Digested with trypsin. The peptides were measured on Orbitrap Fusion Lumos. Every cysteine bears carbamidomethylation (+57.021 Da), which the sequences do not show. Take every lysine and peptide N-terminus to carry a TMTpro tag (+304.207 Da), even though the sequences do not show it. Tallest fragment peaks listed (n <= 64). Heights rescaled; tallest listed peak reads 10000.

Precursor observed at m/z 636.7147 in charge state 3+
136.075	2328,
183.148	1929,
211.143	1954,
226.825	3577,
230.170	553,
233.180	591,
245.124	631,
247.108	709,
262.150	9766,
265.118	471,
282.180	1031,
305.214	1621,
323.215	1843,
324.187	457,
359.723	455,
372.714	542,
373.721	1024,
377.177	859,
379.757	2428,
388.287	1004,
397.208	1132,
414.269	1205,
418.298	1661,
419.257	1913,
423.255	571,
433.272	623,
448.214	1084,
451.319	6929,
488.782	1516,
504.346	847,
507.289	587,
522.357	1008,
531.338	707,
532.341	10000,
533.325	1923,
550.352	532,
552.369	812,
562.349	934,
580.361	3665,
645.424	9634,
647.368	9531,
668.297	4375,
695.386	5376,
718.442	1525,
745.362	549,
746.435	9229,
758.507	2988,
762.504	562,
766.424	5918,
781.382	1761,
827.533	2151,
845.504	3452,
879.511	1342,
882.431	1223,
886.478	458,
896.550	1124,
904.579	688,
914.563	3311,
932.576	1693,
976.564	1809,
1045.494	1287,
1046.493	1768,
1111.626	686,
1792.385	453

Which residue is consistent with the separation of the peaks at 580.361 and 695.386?
Gap 115.025: aspartate (D), residue mass 115.027.

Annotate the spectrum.
451.319 -> y1 +K, 580.361 -> y2 +E, 695.386 -> y3 +D, 766.424 -> y4 +A, 879.511 -> y5 +L, 976.564 -> y6 +P, 488.782 -> y6^2, 419.257 -> b1 +N, 532.341 -> b2 +L, 645.424 -> b3 +I, 758.507 -> b4 +L, 932.576 -> b6 +SS, 562.349 -> y2-H2O, 827.533 -> b5-H2O, 914.563 -> b6-H2O, 504.346 -> a2, 904.579 -> a6, 183.148 -> int PL-CO, 211.143 -> int PL, 282.180 -> int PLA, 397.208 -> int PLAD, 305.214 -> tag ion

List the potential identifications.
NLILSSPLADEK
Chance of being right: 99%
Not ruled out: none close

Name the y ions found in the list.
y1, y2, y3, y4, y5 and y6.

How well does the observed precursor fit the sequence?
Computed m/z 636.7148, giving -0.1 ppm error.

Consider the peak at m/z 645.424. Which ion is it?
At m/z 645.424 the ion is b3, which denotes the first 3 residues (NLI), charge 1+.

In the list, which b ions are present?
b1, b2, b3, b4 and b6.